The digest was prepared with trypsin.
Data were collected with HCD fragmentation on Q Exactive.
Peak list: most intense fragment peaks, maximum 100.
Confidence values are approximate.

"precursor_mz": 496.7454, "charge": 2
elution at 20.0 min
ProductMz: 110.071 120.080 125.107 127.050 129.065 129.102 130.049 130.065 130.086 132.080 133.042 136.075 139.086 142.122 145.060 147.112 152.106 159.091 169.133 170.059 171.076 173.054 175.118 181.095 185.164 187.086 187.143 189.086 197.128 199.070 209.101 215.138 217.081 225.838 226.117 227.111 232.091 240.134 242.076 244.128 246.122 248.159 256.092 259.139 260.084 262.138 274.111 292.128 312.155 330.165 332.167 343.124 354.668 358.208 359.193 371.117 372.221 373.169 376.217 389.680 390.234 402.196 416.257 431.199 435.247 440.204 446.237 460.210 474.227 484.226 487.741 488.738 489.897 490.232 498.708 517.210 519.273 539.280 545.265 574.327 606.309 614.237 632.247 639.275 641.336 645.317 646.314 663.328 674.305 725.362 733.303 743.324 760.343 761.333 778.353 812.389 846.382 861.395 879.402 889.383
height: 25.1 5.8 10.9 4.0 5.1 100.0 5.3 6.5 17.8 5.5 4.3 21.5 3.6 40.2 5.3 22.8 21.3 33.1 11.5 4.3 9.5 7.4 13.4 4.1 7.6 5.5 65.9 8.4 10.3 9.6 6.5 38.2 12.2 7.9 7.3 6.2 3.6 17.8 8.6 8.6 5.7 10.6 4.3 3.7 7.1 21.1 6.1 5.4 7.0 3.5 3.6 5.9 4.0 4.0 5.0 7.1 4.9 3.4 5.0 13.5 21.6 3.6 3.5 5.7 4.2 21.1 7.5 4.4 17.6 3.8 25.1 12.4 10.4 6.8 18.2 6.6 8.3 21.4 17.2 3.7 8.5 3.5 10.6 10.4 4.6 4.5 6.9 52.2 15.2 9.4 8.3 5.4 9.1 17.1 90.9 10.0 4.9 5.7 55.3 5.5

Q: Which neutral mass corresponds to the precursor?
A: 991.476 Da, calculated as (m/z − 1.00728) × 2.

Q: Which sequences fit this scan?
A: LTDGSEKDK [secure, 99%]

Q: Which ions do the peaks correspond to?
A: 147.112 y1, 262.138 y2, 390.234 y3, 519.273 y4, 606.309 y5, 663.328 y6, 332.167 y6^2, 778.353 y7, 389.680 y7^2, 879.402 y8, 440.204 y8^2, 215.138 b2, 330.165 b3, 846.382 b8, 129.102 y1-18, 130.086 y1-17, 244.128 y2-18, 372.221 y3-18, 645.317 y6-18, 760.343 y7-18, 761.333 y7-17, 861.395 y8-18, 431.199 y8-18^2, 197.128 b2-18, 312.155 b3-18, 187.143 a2, 487.741 parent-18^2, 127.050 internal GS-18, 145.060 internal GS, 173.054 internal DG, 189.086 internal TD-28, 199.070 internal TD-18, 217.081 internal TD, 373.169 internal EKD, 402.196 internal GSEK

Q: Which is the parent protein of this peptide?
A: SWI/SNF-related matrix-associated actin-dependent regulator of chromatin subfamily A member 2 (SMARCA2, P51531), residues 988 to 996 (not unique: other genes encoding it, 1).

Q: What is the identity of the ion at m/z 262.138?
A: mz=262.138; ion=y2; description=the last 2 residues (DK), charge 1+

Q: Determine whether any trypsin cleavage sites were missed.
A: 1, after K7.

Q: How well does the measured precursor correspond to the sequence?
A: Referenced to the computed m/z of 496.7484, the error is -6.0 ppm.